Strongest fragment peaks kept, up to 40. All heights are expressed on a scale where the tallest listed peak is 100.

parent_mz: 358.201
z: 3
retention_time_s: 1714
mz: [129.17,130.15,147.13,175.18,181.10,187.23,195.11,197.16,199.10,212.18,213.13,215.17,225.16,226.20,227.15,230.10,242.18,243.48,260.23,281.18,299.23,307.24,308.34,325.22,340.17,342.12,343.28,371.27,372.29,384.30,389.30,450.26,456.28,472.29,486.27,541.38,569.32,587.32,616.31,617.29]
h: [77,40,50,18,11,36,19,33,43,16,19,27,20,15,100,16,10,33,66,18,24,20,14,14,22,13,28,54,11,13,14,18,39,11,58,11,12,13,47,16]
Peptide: KTIEDPEIK [0.99]
Mods: none
Elemental formula: C47H81N11O17
Theoretical neutral mass: 1071.5812 Da
Matched intensity: 39%
Cleavages seen: 7 of 8
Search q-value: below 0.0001
Residues the ladder does not order: K1-T2
Peak identities: 129.17 y1-H2O, 260.23 y2, 486.27 y4, 147.13 y1, 243.48 y4^2+, 343.28 b3, 213.13 b2-NH3, 212.18 b2-H2O, 230.10 b2, 389.30 y3, 325.22 b3-H2O, 587.32 b5, 569.32 b5-H2O, 472.29 b4, 242.18 y2-H2O

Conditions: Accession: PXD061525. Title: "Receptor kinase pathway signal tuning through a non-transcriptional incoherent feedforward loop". The specimen is from Arabidopsis thaliana. Experimental condition: treatment: CLE45 peptide; material: roots; dose: 20 nM; time: 3 h treatment; extract: anti-GFP immunoprecipitate, gel lane 15-250 kDa. Proteins were digested with trypsin. For these measurements the instrument was Orbitrap Fusion. Fragment tolerance: 0.5 m/z.